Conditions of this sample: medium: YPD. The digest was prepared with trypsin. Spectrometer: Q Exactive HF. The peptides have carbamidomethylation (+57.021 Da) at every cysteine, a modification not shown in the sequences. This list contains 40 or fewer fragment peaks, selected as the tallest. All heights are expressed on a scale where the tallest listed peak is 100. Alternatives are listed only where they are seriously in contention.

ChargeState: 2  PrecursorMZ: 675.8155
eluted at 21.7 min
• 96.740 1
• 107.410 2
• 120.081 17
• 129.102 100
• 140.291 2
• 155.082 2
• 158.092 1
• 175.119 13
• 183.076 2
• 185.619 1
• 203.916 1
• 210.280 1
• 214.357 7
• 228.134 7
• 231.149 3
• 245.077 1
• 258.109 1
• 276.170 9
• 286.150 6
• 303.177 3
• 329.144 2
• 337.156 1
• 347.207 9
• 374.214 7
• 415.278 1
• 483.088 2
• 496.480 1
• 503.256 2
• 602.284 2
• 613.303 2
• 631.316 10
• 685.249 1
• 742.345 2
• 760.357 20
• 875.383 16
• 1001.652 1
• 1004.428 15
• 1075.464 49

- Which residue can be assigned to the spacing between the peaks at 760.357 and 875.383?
  gap=115.026; residue=aspartate (D); residue mass=115.027

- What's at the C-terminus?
  Arginine, i.e. R.

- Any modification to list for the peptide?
  No modifications to list.

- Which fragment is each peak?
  {"175.119": "y1 +R", "303.177": "y2 +Q", "374.214": "y3 +A", "503.256": "y4 +E", "631.316": "y5 +Q", "760.357": "y6 +E", "875.383": "y7 +D", "1004.428": "y8 +E", "1075.464": "y9 +A", "602.284": "y10++ +K", "276.170": "b2 +FK", "347.207": "b3 +A", "158.092": "y1-NH3", "286.150": "y2-NH3", "613.303": "y5-H2O", "742.345": "y6-H2O", "245.077": "internal ED", "258.109": "internal EQ", "329.144": "internal QEA", "120.081": "F immonium"}

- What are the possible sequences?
  FKAEDEQEAQR
Reliability: very strong, 99%

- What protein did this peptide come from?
  Heat shock protein SSA4 (SSA4, P22202), residues 523 to 533.

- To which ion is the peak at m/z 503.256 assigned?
  For m/z 503.256, the assignment is y4: the last 4 residues (EAQR), charge 1+.

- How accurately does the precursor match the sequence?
  -3.5 ppm, based on a calculated m/z of 675.8179.